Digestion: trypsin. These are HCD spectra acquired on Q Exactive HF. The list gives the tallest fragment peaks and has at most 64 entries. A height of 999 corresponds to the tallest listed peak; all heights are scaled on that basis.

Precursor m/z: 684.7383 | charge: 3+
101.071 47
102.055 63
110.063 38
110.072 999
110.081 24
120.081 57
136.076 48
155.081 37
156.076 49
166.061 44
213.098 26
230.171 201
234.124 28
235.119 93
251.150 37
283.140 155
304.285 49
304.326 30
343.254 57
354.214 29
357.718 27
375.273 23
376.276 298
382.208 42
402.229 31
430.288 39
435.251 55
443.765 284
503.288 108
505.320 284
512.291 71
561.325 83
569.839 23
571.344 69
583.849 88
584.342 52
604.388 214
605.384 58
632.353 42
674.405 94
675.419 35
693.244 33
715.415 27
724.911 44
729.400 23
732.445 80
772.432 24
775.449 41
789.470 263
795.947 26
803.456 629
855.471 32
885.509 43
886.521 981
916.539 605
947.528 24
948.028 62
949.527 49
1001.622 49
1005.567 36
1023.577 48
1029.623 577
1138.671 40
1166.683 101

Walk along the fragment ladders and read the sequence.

The precursor sits at m/z 684.7383 with charge 3+, so the neutral mass is 2051.193 Da.

y fragments, read from the C-terminus, starting with one water and one proton (19.018):
y1 376.276: +357.258 = K(+229.16)
y2 505.320: +129.044 = E
y3 604.388: +99.068 = V
y4 732.445: +128.057 = Q
y5 789.470: +57.025 = G
y6 886.521: +97.051 = P
y7 1023.577: +137.056 = H
Gap from the last y ion to MH+: 1028.62 = an unassigned stretch

b series read N-terminus first; origin at a proton (1.007):
b1 343.254: +342.247 = L/I with the terminal +229.16
b2 430.288: +87.034 = S
b3 561.325: +131.037 = M
b4 674.405: +113.080 = L/I
b5 803.456: +129.051 = E
b6 916.539: +113.083 = L/I
b7 1029.623: +113.084 = L/I
b8 1166.683: +137.060 = H

The matched peptide reads [TMT6plex]-LSMLEIIHPGQVEK[TMT6plex] and has a calculated mass of 2051.185 Da. These steps cannot tell L from I.

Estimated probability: 99%
Marked peaks: 101.071 is imm. Q, 102.055 is imm. E, 110.072 is imm. H, 155.081 is internal PG, 230.171 is intact tag, 235.119 is internal HP, 251.150 is internal IH, 283.140 is internal PGQ, 343.254 is b1+, 357.718 is y4-H2O++, 376.276 is y1+, 382.208 is internal PGQV, 430.288 is b2+, 435.251 is y6-NH3++, 443.765 is y6++, 503.288 is y7-H2O++, 505.320 is y2+, 512.291 is y7++, 561.325 is b3+, 583.849 is b8++, 604.388 is y3+, 674.405 is b4+, 715.415 is y4-NH3+, 724.911 is b11++, 732.445 is y4+, 772.432 is y5-NH3+, 789.470 is y5+, 803.456 is b5+, 855.471 is y13++, 886.521 is y6+, 916.539 is b6+, 1001.622 is a7+, 1005.567 is y7-H2O+, 1023.577 is y7+, 1029.623 is b7+, 1166.683 is b8+